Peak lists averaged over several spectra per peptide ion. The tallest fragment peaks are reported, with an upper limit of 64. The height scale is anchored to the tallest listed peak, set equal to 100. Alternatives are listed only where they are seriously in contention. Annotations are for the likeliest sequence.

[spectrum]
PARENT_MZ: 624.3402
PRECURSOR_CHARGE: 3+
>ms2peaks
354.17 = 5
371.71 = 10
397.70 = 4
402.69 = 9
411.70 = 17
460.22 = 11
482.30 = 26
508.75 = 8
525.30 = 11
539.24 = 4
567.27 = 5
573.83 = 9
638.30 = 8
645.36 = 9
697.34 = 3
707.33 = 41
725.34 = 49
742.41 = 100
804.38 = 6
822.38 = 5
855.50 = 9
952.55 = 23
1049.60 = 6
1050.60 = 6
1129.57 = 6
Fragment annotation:
482.30  y4
645.36  y5 +Y
742.41  y6 +P
371.71  y6^2+
855.50  y7 +L
952.55  y8 +P
1049.60  y9 +P
525.30  y9^2+
573.83  y10^2+ +P
567.27  b6
638.30  b7 +A
725.34  b8 +S
822.38  b9 +P
1129.57  b12 +PPL
707.33  b8-18
804.38  b9-18
697.34  a8
539.24  internal-PDPSAA
1050.60  y9 isotope
Candidate: VPDPSAASPPPLPYPPLR
Confidence: 98%
Could also be: nothing close
Modifications: none; Elemental formula: C88H135N21O24; Theoretical neutral mass: 1869.9989 Da; Intensity explained: 86%; Bond coverage: 9 of 17; Order not fixed by the main ion series: V1-A6, P15-R18

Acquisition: The biological source of the sample is Zea mays. These are CID spectra.